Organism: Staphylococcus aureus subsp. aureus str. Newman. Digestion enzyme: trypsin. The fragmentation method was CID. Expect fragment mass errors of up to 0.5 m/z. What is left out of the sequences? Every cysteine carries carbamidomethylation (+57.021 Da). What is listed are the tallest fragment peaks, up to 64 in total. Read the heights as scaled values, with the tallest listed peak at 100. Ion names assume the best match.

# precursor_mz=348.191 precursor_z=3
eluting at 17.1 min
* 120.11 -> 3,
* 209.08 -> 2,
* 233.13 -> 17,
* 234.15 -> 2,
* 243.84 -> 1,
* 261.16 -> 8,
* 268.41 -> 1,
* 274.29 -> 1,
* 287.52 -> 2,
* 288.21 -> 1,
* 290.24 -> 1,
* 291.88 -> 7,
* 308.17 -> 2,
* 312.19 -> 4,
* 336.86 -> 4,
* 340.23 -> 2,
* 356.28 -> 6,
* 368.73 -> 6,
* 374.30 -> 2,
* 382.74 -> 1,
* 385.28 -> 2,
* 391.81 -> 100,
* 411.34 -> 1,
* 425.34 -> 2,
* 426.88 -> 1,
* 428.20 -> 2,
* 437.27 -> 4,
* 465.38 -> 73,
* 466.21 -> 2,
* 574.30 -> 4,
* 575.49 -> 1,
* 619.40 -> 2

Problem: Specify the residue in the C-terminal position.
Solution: Residue: arginine (R).

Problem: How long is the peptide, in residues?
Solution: Peptide length = 8 residues.

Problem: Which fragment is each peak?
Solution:
ion	m/z
y4	574.30
y5(2+) +H	356.28
y6(2+) +A	391.81
y7(2+) +F	465.38
b2 +LF	261.16
a2	233.13
immonium F	120.11
y4 isotope	575.49

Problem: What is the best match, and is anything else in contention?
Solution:
1. LFAHYHVR (99%)